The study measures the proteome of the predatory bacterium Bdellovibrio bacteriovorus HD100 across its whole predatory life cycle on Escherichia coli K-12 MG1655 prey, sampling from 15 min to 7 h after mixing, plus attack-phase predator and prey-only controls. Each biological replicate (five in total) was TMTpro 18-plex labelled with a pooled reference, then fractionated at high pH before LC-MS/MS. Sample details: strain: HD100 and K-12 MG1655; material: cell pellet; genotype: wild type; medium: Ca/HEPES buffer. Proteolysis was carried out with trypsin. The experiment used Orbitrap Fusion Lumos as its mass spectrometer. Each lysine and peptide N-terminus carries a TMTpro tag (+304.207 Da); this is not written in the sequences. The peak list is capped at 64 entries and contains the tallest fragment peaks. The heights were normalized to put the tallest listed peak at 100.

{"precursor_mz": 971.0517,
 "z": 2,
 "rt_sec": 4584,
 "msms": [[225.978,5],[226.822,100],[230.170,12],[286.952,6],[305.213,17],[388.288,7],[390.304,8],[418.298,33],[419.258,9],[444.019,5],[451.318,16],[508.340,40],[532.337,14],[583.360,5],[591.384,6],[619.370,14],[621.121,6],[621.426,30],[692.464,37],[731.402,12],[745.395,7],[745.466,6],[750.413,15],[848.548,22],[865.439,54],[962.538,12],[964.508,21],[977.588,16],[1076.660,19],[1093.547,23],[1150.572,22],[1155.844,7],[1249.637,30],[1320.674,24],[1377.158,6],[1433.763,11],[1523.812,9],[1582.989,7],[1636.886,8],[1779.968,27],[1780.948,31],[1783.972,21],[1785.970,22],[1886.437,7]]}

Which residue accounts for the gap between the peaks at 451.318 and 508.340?
Measured gap 57.022 versus residue mass 57.021: a match to glycine (G).

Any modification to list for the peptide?
No.

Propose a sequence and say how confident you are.
  LNSMDVEGVALGK - confident

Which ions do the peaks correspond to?
  865.439 b5
  508.340 y2
  692.464 y4
  418.298 b1
  1249.637 b9
  621.426 y3
  1320.674 b10
  1093.547 b7
  1150.572 b8
  848.548 y6
  964.508 b6
  1076.660 y8
  305.213 whole tag
  451.318 y1
  977.588 y7
  750.413 b4
  619.370 b3
  532.337 b2
  962.538 precursor-NH3²⁺
  1433.763 b11
  1523.812 y12
  390.304 a1

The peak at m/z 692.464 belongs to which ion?
The ion at m/z 692.464 is y4, corresponding to the last 4 residues (ALGK), charge 1+.